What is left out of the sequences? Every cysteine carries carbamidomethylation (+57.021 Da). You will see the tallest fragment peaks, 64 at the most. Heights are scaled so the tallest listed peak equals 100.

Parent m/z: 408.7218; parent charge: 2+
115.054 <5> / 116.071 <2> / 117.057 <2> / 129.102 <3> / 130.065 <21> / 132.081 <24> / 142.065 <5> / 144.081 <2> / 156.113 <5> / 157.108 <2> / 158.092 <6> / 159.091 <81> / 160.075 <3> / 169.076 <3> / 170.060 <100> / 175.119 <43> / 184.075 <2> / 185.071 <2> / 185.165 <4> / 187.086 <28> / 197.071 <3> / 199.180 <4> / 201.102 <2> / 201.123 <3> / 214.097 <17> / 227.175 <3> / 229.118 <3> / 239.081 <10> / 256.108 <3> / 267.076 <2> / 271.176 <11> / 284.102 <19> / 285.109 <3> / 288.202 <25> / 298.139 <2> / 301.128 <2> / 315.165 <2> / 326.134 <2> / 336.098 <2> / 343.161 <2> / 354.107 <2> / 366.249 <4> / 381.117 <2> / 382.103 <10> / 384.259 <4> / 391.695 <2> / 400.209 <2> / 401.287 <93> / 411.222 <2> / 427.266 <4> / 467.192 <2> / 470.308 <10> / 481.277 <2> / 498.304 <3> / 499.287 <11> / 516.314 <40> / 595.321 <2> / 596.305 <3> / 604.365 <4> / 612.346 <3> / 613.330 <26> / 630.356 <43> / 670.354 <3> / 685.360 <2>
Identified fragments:
175.119,y1
288.202,y2
401.287,y3
516.314,y4
630.356,y5
301.128,b2
157.108,y1-H2O
158.092,y1-NH3
271.176,y2-NH3
384.259,y3-NH3
498.304,y4-H2O
499.287,y4-NH3
613.330,y5-NH3
284.102,b2-NH3
400.209,precursor-NH3++
199.180,internal LL-CO
201.123,internal N[Deamidated]L-CO
227.175,internal LL
229.118,internal N[Deamidated]L
343.161,internal NN[Deamidated]L
159.091,imm W
Peptide call: WNN[Deamidated]LLR [99%]
Molecular formula: C37H57N11O10; Calculated monoisotopic mass: 815.4290 Da; Precursor mass error: +0.1 ppm; Bond coverage: 5 of 5; Source protein: Kallistatin (SERPINA4, P29622); Neutral mass: 815.429 Da; Stretches of unproven order: none

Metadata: organism=Homo sapiens. For digestion, trypsin was used. Fragmentation mode: HCD.